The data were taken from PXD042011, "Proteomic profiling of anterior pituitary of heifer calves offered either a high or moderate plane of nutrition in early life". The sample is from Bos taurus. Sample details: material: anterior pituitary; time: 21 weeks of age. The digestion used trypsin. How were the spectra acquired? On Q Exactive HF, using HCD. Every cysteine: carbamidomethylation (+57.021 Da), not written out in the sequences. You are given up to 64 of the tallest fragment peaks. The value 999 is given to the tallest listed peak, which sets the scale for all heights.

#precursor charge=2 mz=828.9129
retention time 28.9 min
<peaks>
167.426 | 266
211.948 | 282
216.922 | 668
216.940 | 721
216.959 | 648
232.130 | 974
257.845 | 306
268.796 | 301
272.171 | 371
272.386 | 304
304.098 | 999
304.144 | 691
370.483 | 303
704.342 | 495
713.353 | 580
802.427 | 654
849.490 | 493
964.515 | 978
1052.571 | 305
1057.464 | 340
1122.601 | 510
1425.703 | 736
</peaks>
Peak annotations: 232.130 = y2, 849.490 = b7, 964.515 = b8, 1122.601 = b10, 1425.703 = b13, 713.353 = b13++, 704.342 = b13-H2O++
Best hit: IRISHELDSASSEVN [90%]
Modified residues: none
Theoretical neutral mass: 1655.8115 Da
Mass error: -0.1 ppm
Intensity explained: 40%
Bonds covered: 4 of 14
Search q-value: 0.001
Neutral mass: 1655.811 Da